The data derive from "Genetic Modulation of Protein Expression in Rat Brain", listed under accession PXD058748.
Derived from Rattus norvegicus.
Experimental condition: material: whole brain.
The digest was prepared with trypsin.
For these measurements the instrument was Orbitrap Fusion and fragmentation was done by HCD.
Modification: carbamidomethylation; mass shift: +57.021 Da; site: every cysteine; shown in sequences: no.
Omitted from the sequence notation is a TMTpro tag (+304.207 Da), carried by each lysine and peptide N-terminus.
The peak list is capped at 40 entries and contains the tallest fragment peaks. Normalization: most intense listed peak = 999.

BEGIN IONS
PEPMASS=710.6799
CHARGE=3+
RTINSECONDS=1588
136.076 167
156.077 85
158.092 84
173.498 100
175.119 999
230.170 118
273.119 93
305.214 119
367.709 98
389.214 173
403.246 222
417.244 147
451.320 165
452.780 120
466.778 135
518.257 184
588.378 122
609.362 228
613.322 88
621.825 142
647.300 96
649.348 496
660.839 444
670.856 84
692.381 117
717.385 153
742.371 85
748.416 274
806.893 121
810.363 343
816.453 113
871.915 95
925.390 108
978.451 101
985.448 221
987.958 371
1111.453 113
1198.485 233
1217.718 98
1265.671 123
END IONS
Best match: RSEGVVSGEDYEEVDR
Posterior probability: 0.99
Molecular formula: C82[13C]7H141N23[15N]2O35
Cleavages seen: 10 of 15
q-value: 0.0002
Protein match: RING-type E3 ubiquitin transferase (Zfp598, D3ZR64)
Neutral mass: 2129.018 Da
Order not shown by the fragments: R1-G4, G8-E9, V14-D15
Annotation: 175.119 is y1, 389.214 is y3, 518.257 is y4, 647.300 is y5, 810.363 is y6, 925.390 is y7, 1111.453 is y9, 1198.485 is y10, 367.709 is b4 2+, 417.244 is b5 2+, 466.778 is b6 2+, 660.839 is b10 2+, 742.371 is b11 2+, 806.893 is b12 2+, 158.092 is y1-NH3, 273.119 is y2-NH3, 717.385 is b4-NH3, 816.453 is b5-NH3, 136.076 is imm. Y, 305.214 is tag ion